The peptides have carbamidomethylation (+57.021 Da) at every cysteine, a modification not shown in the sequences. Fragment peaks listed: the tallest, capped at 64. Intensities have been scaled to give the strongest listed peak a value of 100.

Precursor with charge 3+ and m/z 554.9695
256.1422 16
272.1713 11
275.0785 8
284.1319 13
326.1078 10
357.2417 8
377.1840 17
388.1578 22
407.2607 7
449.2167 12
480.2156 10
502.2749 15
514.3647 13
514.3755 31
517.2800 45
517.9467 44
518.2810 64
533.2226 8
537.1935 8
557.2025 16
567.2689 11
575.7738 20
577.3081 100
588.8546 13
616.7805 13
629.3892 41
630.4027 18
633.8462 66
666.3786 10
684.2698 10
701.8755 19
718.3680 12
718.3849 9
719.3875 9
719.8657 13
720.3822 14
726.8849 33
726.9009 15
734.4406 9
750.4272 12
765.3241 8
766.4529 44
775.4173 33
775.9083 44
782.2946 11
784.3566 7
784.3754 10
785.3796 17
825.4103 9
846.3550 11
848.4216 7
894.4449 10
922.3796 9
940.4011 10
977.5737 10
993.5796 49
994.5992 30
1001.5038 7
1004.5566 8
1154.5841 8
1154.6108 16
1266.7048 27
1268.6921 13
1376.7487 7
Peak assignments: 480.2156 -> internal-NLHD; 514.3755 -> y4; 517.2800 -> y12³⁺; 577.3081 -> y9²⁺; 629.3892 -> y5; 633.8462 -> y10²⁺; 718.3849 -> y11-NH3²⁺; 726.8849 -> y11²⁺; 766.4529 -> y6; 775.4173 -> y12²⁺; 784.3754 -> b6; 993.5796 -> y8; 1266.7048 -> y10
Rank 1: IPWLCNLHDILLR 99%
Elemental formula: C77H123N21O18S | Error: -12.6 ppm | Matched intensity: 40% | Bond coverage: 9 of 12 | Source protein: Probable gluconokinase (IDNK, Q5T6J7) | Protein's organism: Homo sapiens | Stretches of unproven order: I10-R13

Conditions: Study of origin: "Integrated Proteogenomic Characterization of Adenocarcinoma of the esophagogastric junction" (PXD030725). Source organism: Homo sapiens. Experimental condition: material: esophagogastric junction tissue. Proteins were digested with trypsin. Measurements were performed with autoflex as the instrument.